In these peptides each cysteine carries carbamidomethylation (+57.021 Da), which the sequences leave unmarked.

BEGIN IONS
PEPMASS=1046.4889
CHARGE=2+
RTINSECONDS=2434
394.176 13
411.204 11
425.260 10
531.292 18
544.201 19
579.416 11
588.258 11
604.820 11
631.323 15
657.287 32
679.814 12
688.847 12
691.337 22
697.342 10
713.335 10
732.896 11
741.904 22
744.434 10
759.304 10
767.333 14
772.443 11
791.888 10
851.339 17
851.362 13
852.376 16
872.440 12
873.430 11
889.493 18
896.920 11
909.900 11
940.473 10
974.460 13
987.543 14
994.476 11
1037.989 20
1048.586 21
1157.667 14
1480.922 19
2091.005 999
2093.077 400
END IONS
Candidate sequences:
* GPQQGYQLLQQCCNELR [60%]
* another sequence or form [40%]
Observed mass: 2090.963 Da
Annotated peaks: b4-NH3 = 394.176, b4 = 411.204, y4 = 531.292, y6 = 851.339, b8 = 872.440, y14-NH3^2+ = 896.920, prec-NH3^2+ = 1037.989

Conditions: Taxon: Arabidopsis thaliana. Recorded for this sample: material: seedlings; time: 10 days; extract: anti-GFP immunoprecipitation. Enzyme used for proteolysis: trypsin. The instrument in this experiment was timsTOF Pro; ions were fragmented by CID.